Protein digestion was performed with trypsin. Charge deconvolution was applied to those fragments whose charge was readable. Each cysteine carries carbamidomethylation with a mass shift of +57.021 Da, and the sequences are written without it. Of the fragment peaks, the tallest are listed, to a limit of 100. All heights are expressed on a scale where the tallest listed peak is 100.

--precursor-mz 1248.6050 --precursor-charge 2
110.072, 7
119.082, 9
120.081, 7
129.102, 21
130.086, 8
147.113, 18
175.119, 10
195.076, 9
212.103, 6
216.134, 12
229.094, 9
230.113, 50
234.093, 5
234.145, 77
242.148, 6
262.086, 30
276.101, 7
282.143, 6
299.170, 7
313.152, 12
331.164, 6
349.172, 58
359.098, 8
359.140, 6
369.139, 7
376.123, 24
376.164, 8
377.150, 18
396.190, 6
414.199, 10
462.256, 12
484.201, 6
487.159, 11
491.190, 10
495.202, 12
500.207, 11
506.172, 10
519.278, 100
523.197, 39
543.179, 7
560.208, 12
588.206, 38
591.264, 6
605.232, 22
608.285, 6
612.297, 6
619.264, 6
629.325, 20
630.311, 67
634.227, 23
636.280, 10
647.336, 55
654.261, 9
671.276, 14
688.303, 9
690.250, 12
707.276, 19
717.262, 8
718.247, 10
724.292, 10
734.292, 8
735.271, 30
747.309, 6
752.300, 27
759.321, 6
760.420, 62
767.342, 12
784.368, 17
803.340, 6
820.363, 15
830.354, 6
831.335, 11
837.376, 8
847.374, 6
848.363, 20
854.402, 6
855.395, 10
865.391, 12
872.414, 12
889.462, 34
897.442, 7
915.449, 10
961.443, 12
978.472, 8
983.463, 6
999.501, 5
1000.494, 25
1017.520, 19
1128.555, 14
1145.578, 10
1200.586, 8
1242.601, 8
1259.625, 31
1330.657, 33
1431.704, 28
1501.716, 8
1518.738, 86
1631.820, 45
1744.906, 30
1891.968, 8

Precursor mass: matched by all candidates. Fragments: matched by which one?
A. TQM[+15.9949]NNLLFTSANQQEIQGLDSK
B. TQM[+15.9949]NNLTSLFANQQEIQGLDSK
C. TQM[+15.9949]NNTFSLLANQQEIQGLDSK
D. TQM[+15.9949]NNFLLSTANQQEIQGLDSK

TQM[+15.9949]NNFLLSTANQQEIQGLDSK (D). Count of matched b and y ions: 20 for A, 18 for B, 18 for C and 25 for D.

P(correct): 99%
Fragment annotation:
147.113 y1
234.145 y2
349.172 y3
462.256 y4
519.278 y5
647.336 y6
760.420 y7
889.462 y8
1017.520 y9
1145.578 y10
1259.625 y11
630.311 y11^2
1330.657 y12
1431.704 y13
1518.738 y14
1631.820 y15
1744.906 y16
1891.968 y17
230.113 b2
377.150 b3
491.190 b4
605.232 b5
752.300 b6
865.391 b7
978.472 b8
129.102 y1-18
130.086 y1-17
216.134 y2-18
331.164 y3-18
629.325 y6-18
999.501 y9-18
1000.494 y9-17
1128.555 y10-17
1242.601 y11-17
1501.716 y14-17
212.103 b2-18
313.152 b3-64
359.140 b3-18
588.206 b5-17
688.303 b6-64
734.292 b6-18
735.271 b6-17
847.374 b7-18
848.363 b7-17
961.443 b8-17
229.094 int. NN
234.093 int. M[+15.9949]N-28
242.148 int. IQ
262.086 int. M[+15.9949]N
276.101 int. QM[+15.9949]
299.170 int. IQG
376.164 int. NNF
414.199 int. QGLD
500.207 int. NQQE
523.197 int. M[+15.9949]NNF
120.081 imm. F